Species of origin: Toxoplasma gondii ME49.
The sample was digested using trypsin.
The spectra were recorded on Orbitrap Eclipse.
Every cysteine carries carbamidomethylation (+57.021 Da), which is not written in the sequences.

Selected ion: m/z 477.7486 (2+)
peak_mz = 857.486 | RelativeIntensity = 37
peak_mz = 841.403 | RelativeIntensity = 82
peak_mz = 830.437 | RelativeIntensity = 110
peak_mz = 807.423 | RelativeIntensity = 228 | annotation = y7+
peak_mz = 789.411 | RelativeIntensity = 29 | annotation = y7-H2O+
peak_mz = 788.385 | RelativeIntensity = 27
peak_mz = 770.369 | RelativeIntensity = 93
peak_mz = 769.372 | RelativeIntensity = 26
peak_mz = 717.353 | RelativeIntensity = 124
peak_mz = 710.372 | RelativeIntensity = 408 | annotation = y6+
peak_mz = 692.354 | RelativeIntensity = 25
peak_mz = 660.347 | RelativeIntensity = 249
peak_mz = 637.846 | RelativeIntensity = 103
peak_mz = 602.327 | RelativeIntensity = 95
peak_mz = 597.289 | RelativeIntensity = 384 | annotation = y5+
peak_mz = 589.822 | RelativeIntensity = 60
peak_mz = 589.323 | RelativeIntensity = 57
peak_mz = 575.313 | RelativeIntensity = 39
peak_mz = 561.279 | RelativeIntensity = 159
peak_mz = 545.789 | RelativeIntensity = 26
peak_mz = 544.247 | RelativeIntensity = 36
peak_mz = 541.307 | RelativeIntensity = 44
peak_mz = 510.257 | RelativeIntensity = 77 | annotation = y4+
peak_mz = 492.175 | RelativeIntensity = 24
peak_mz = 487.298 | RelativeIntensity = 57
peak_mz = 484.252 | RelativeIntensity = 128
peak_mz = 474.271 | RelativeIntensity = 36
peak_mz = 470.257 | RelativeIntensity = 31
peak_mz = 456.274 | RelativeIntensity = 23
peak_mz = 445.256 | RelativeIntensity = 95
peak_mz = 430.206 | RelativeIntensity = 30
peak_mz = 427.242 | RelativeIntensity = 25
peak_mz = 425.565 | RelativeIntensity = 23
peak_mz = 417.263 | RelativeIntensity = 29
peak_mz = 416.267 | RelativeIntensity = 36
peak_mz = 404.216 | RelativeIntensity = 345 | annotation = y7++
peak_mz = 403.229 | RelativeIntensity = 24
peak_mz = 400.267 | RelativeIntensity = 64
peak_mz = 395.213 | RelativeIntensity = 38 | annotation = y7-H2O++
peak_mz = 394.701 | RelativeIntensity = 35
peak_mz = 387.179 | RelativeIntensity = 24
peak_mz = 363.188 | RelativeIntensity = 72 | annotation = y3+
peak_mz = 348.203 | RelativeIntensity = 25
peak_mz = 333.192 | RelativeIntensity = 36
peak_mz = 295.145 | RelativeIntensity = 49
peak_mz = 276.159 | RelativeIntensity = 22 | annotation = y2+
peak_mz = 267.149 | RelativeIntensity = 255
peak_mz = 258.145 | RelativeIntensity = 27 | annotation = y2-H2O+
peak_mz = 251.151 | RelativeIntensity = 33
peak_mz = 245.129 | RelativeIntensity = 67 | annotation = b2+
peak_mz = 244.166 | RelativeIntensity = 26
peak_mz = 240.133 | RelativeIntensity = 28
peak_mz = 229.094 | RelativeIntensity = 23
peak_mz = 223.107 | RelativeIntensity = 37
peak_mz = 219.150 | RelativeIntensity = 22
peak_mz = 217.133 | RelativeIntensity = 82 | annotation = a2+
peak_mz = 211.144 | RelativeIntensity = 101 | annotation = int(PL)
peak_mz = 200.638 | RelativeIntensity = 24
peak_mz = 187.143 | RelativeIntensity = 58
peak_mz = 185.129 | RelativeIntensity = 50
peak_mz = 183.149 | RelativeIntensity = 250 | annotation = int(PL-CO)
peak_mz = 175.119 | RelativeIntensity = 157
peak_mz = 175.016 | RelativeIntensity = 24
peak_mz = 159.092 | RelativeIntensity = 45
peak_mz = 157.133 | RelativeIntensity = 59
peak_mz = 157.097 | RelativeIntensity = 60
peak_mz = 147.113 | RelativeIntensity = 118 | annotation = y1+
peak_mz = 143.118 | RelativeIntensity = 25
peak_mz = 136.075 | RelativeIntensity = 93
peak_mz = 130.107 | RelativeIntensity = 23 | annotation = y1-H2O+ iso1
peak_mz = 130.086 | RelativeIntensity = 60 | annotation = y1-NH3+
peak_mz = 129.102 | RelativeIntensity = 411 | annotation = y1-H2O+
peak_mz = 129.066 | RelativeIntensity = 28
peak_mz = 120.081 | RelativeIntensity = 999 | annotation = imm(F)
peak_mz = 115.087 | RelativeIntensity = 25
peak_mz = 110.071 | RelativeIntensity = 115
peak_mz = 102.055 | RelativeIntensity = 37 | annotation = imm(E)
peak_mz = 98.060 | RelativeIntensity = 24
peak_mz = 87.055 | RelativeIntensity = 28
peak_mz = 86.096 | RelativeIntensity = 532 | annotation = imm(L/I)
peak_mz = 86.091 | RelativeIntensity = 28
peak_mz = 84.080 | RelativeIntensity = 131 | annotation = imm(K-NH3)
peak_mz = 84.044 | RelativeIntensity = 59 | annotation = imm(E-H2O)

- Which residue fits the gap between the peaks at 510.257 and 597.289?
  Measured gap 87.032 versus residue mass 87.032: a match to serine (S).

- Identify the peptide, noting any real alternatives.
  FPLSFSEK
ID confidence: almost certain

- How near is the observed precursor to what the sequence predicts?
  Using the theoretical m/z of 477.7502, one obtains an error of -3.3 ppm.

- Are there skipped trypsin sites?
  No missed sites.

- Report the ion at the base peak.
  The signal at m/z 120.081 corresponds to imm(F), namely the immonium ion of phenylalanine.

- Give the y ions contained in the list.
  y1, y2, y3, y4, y5, y6 and y7.